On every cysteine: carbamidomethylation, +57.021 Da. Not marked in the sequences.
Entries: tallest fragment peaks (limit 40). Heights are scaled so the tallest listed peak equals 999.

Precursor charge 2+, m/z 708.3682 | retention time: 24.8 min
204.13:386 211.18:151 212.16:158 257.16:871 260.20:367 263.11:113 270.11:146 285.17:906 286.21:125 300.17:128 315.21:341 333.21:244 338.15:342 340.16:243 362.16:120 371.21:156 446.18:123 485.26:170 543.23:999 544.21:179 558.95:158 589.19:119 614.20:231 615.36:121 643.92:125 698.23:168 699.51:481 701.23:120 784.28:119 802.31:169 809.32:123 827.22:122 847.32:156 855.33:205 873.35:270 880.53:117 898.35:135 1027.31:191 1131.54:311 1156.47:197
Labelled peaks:
- y2, 260.20
- y5, 589.19
- y7, 847.32
- y9^2, 558.95
- y11^2, 643.92
- b3, 300.17
- b4, 371.21
- b6, 698.23
- b7, 827.22
- b8, 898.35
- b9, 1027.31
- b10, 1156.47
- y6-17, 701.23
- b7-18, 809.32
- b8-18, 880.53
- parent-18^2, 699.51
Candidate sequences:
#1 EGIAK[+70.0419]EEAEELK (favoured)

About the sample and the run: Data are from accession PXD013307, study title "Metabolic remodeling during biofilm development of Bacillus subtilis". The sample material stems from Bacillus subtilis subsp. subtilis NCIB 3610 = ATCC 6051 = DSM 10. Sample conditions: strain: NCIB 3610; material: pellicle biofilm cells; time: 28 h. Digestion: trypsin. The method of fragmentation was HCD. The fragment scans are low resolution (about ±0.5 m/z).